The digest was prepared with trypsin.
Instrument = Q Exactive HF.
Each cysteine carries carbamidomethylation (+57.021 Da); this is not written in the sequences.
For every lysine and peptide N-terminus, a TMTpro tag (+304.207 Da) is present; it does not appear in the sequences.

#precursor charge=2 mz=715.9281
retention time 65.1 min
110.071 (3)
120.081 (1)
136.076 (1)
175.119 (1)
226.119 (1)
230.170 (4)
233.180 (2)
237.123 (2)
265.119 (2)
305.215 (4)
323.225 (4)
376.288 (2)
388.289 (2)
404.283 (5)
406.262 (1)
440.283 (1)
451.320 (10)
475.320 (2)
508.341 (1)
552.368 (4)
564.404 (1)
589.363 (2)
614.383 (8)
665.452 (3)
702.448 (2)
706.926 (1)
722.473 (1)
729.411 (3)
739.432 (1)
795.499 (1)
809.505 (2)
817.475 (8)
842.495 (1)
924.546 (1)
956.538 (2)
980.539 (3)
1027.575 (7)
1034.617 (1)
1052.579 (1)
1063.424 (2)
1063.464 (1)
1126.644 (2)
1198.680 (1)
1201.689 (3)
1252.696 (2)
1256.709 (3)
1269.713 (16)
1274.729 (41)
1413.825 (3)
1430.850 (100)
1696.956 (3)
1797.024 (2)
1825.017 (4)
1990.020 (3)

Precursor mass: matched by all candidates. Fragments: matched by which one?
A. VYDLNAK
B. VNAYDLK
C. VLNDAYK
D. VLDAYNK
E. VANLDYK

The answer is E. Ion matches (b and y): 4 for A, 7 for B, 6 for C, 4 for D and 12 for E.

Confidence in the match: 99%
Ions assigned: Imm-Y = 136.08; cleaved tag = 305.22; a1 = 376.29; b1 = 404.28; y1 = 451.32; b2 = 475.32; b3 = 589.36; y2 = 614.38; b4 = 702.45; p-H2O²⁺ = 706.93; y3 = 729.41; b5 = 817.48; y4 = 842.50; y5 = 956.54; b6 = 980.54; y6 = 1027.58; p = 1430.85